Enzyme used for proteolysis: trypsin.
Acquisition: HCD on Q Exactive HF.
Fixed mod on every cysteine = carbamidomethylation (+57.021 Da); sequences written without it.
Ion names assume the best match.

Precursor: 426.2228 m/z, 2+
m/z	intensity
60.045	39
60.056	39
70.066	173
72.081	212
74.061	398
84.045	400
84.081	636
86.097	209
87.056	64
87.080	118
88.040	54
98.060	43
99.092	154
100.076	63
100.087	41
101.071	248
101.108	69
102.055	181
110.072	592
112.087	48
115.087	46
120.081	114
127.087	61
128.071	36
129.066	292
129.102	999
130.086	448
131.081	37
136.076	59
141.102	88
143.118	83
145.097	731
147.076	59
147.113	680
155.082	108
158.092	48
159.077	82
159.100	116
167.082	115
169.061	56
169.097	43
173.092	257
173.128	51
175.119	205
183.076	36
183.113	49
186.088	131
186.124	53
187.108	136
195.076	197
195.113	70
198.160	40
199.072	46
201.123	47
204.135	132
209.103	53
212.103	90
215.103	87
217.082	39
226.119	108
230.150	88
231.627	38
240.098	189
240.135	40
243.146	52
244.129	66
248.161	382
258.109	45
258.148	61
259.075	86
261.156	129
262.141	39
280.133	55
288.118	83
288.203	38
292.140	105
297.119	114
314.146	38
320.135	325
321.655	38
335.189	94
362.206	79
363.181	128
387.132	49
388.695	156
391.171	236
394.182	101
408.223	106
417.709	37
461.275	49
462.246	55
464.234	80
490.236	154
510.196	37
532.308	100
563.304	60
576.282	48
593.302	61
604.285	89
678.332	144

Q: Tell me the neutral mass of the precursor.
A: Computed: 850.431 Da. Method: (m/z − 1.00728) × 2.

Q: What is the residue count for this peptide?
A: 8 residues long.

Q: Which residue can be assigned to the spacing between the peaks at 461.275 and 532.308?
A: Peak-to-peak difference 71.033; matches alanine (A), residue mass 71.037.

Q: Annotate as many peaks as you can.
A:
mz,ion
147.113,y1+ +K
248.161,y2+ +T
362.206,y3+ +N
461.275,y4+ +V
532.308,y5+ +A
335.189,y6++ +H
183.076,b2+ +(-17.03)-QA
320.135,b3+ +H
391.171,b4+ +A
490.236,b5+ +V
604.285,b6+ +N
129.102,y1-H2O+
130.086,y1-NH3+
230.150,y2-H2O+
258.148,y5-NH3++
84.045,a1+
155.082,a2+
292.140,a3+
462.246,a5+
417.709,precursor-NH3++
72.081,immonium V
74.061,immonium T
84.081,immonium K-NH3
87.056,immonium N
101.071,immonium Q
101.108,immonium K
110.072,immonium H

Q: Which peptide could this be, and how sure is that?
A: (-17.03)-QAHAVNTK (prob. 0.99)

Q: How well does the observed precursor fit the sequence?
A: Against the calculated m/z of 426.2221, the error is +1.6 ppm.